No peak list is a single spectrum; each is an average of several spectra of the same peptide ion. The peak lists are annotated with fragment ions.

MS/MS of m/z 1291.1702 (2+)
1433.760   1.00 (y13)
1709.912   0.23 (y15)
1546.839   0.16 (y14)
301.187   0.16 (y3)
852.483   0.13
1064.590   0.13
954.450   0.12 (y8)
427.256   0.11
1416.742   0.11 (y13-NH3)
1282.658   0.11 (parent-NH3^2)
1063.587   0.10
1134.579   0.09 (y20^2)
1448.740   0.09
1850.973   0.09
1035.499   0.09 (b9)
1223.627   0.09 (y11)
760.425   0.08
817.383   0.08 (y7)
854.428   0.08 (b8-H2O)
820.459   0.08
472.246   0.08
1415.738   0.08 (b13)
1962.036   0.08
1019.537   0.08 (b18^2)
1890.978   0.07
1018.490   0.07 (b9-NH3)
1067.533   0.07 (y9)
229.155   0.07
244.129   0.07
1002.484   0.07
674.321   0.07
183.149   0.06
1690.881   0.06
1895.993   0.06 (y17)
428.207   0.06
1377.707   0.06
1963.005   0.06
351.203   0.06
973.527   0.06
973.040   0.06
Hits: {"ILSENESVYIPLGVIHC[Carbamidomethyl]LENPGK": 0.99}
Chemical formula: C115H185N29O36S
Share of listed intensity explained: 60%

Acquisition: The sample is from Escherichia coli. Note that fragmentation was by HCD.